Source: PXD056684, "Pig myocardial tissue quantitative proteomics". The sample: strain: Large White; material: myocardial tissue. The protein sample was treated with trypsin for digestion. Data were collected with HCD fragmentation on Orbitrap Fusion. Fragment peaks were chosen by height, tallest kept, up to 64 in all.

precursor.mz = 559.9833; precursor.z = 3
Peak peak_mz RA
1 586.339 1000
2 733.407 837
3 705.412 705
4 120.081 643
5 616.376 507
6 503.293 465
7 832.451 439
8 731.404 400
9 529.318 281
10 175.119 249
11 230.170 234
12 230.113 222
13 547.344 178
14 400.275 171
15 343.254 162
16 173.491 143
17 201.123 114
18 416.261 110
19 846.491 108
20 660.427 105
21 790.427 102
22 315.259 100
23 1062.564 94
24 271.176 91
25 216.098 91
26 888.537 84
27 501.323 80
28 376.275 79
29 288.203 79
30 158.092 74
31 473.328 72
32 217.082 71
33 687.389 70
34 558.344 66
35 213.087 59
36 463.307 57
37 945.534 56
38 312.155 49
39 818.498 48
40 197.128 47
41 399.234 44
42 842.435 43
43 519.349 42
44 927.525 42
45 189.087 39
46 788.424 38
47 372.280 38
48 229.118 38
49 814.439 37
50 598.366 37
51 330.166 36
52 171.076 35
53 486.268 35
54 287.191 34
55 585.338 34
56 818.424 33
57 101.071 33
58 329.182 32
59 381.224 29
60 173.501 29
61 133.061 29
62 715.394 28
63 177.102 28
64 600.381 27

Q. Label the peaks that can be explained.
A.
175.119  y1+ +R
288.203  y2+ +L
416.261  y3+ +Q
503.293  y4+ +S
616.376  y5+ +L
731.404  y6+ +D
832.451  y7+ +T
945.534  y8+ +L
343.254  b1+ +(+229.16)-I
400.275  b2+ +G
529.318  b3+ +E
586.339  b4+ +G
733.407  b5+ +F
846.491  b6+ +L
1062.564  b8+ +TD
158.092  y1-NH3+
271.176  y2-NH3+
399.234  y3-NH3+
486.268  y4-NH3+
598.366  y5-H2O+
814.439  y7-H2O+
927.525  y8-H2O+
715.394  b5-H2O+
315.259  a1+
372.280  a2+
501.323  a3+
558.344  a4+
705.412  a5+
818.498  a6+
189.087  int(TD-CO)
201.123  int(LS)
216.098  int(SQ)
217.082  int(TD)
229.118  int(DL)
312.155  int(LTD-H2O)
329.182  int(LSQ)
330.166  int(LTD)
101.071  immonium Q
120.081  immonium F
230.170  tag ion

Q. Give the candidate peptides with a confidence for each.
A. (+229.16)-IGEGFLTDLSQLR (firm)

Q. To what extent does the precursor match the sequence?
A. Referenced to the computed m/z of 559.9840, the error is -1.2 ppm.